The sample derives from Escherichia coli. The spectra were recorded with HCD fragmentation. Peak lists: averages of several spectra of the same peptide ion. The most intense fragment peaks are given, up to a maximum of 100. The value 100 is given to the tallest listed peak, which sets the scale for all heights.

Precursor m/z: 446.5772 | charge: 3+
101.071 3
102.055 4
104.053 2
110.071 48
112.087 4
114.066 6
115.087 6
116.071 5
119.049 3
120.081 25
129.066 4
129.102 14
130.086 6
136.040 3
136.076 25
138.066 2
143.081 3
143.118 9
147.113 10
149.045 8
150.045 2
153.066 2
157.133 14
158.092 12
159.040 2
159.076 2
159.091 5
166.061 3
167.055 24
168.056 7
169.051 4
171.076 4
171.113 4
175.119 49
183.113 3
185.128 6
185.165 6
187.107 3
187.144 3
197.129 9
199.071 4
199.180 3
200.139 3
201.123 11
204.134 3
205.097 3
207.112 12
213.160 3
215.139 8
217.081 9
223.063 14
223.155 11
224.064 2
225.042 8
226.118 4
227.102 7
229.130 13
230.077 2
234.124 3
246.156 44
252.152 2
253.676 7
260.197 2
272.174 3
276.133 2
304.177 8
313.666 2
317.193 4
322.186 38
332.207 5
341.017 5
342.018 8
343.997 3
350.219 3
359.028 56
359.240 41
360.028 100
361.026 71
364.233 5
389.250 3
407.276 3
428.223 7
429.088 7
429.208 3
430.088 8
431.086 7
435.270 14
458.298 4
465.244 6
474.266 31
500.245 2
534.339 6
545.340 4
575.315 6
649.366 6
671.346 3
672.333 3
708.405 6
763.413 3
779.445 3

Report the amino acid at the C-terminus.
Arginine, symbol R.

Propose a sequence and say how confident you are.
- ALHLVDNTDIAR [very strong]

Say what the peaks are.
{"175.119": "y1", "246.156": "y2", "359.240": "y3", "474.266": "y4", "575.315": "y5", "185.128": "b2", "322.186": "b3", "435.270": "b4", "534.339": "b5", "649.366": "b6", "763.413": "b7", "158.092": "y1-NH3", "229.130": "y2-NH3", "671.346": "y6-H2O", "672.333": "y6-NH3", "304.177": "b3-H2O", "157.133": "a2", "407.276": "a4", "350.219": "internal-HLV", "364.233": "internal-LHL", "465.244": "internal-HLVD", "110.071": "immonium H", "112.087": "immonium R-NH3"}